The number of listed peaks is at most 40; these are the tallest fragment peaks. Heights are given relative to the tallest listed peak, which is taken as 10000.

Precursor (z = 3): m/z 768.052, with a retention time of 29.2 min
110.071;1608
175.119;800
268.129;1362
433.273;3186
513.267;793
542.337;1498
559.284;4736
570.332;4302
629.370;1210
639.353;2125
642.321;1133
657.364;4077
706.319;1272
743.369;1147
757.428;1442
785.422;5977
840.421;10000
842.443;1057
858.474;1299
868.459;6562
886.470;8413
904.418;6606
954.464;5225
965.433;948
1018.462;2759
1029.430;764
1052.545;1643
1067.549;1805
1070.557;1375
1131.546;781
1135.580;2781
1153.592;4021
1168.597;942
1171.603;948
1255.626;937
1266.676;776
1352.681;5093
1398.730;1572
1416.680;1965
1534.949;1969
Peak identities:
mz,ion
110.071,immonium H
175.119,y1
433.273,b1
513.267,internal-PSTLN
542.337,a2
559.284,y5
570.332,b2
629.370,a3
639.353,b3-H2O
642.321,y6-CH4SO
657.364,b3
706.319,y6
743.369,y7-CH4SO
757.428,a4
785.422,b4
840.421,y8-CH4SO
858.474,a5
868.459,b5-H2O
886.470,b5
904.418,y8
954.464,y9-CH4SO
1018.462,y9
1052.545,b7-H2O
1067.549,y10-CH4SO
1070.557,b7
1131.546,y10
1153.592,b8-H2O
1168.597,y11-CH4SO
1171.603,b8
1255.626,y12-CH4SO
1266.676,b9-H2O
1352.681,y13-CH4SO
1398.730,b10
1416.680,y13
Sequences that fit:
1. [TMTpro]-QHSQTPSTLNPTM[Oxidation]PASER - 0.99
PTMs: a TMTpro tag on the N-terminus and oxidation on M13
Backbone bonds with an ion: 12 of 17
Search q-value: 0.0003
Protein's organism: Rattus norvegicus
Neutral mass: 2301.134 Da
Residues whose order the peaks leave open: P6-S7, P11-T12, P14-E17

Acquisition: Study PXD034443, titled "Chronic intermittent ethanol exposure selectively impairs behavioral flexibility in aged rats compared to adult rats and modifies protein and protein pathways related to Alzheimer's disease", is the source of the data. Sampled organism(s): Rattus norvegicus. Experimental condition: material: hippocampus; time: young adult (8 weeks old at start); tmt mix: ethanol gavage and water gavage rats; fraction: 18. The proteins had been digested by trypsin. The data come from Q Exactive HF.